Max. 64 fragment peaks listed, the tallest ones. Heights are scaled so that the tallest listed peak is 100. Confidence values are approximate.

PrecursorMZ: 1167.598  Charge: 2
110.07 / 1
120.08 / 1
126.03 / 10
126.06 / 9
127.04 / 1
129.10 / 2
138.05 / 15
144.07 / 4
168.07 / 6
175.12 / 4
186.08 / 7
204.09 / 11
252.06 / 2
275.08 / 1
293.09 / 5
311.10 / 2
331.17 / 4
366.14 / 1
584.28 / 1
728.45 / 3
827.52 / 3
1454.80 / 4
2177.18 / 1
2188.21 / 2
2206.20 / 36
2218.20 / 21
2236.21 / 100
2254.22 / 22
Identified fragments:
ion	m/z
y1 +R	175.12
y6	728.45
y7 +V	827.52
y12	1454.80
b3 +SSR	331.17
b6-H3PO4	584.28
Peptide: SSRPSS(ph)VVIQEQEVPLVIMR - low / SSRPS(ph)SVVIQEQEVPLVIMR - very low / S(ph)SRPSSVVIQEQEVPLVIMR - very low
The doubt is over which residue is modified.
Neutral mass: 2333.181 Da

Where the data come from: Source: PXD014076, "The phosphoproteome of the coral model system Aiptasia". Biological source: Exaiptasia diaphana. Experimental condition: material: whole anemones; extract: TiO2 phosphopeptide enrichment after high pH fractionation. The peptides come from proteins digested with trypsin. Fragment peaks have been charge-reduced to 1+ wherever their charge could be determined.